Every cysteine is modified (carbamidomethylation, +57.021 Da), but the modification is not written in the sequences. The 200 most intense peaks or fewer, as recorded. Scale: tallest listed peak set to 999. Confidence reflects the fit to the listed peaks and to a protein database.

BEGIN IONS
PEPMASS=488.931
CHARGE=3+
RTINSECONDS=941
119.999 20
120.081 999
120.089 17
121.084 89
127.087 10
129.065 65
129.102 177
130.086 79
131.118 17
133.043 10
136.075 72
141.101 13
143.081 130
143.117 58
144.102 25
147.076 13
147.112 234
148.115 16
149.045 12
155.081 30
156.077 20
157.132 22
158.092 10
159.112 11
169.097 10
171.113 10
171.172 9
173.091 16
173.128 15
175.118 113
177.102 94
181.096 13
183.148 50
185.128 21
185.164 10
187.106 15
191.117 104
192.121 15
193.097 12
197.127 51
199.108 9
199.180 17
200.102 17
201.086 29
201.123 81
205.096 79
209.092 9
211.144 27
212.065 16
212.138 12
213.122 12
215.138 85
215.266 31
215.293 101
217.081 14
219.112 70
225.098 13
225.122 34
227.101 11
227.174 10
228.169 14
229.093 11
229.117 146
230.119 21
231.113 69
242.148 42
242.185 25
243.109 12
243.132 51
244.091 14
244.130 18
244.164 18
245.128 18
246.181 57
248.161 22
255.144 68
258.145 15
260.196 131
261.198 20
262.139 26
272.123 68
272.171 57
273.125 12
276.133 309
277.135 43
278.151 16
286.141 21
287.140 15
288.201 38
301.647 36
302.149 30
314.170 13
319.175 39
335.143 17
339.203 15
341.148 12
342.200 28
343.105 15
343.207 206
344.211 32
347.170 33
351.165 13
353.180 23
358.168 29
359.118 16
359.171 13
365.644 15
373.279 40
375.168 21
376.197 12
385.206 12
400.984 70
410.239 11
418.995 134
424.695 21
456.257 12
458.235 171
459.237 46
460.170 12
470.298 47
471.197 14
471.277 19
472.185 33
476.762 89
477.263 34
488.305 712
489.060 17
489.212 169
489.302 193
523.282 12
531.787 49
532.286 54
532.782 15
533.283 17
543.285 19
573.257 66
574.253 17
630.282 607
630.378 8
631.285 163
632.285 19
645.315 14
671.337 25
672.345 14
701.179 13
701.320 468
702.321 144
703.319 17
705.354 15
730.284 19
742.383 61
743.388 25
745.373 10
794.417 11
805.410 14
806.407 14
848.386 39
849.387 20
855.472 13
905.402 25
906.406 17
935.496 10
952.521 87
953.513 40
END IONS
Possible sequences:
- AAEIQPLAQSHATK (strong, 90%)
Modifications: none
Calculated mass: 1463.7732 Da
Backbone bonds with an ion: 11 of 13
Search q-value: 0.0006
Source protein: Myoglobin (Mb, P04247)
Organism: Mus musculus
Precursor neutral mass: 1463.771 Da
Specificity: one end was not made by the enzyme
Residues the ladder does not order: H11-A12
Ions assigned:
* 129.102 = y_1-H2O
* 130.086 = y_1-NH3
* 143.081 = b_2
* 147.112 = y_1
* 148.115 = y_1 13C
* 244.130 = a_3
* 248.161 = y_2
* 272.123 = b_3
* 273.125 = b_3 13C
* 385.206 = b_4
* 456.257 = y_4
* 476.762 = y_9++
* 477.263 = y_9++ 13C
* 531.787 = y_10-H2O++
* 532.286 = y_10-H2O++ 13C
* 543.285 = y_5
* 671.337 = y_6
* 672.345 = y_6 13C
* 742.383 = y_7
* 743.388 = y_7 13C
* 855.472 = y_8
* 935.496 = y_9-NH3
* 952.521 = y_9

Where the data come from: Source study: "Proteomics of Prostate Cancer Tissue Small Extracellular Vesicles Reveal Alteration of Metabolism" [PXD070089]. The sample originates from Mus musculus. Sample details: material: prostate tissue small extracellular vesicles; extract: ultracentrifugation with iodixanol density cushion. The proteins underwent trypsin digestion. Spectra from Q Exactive HF, fragmentation method HCD.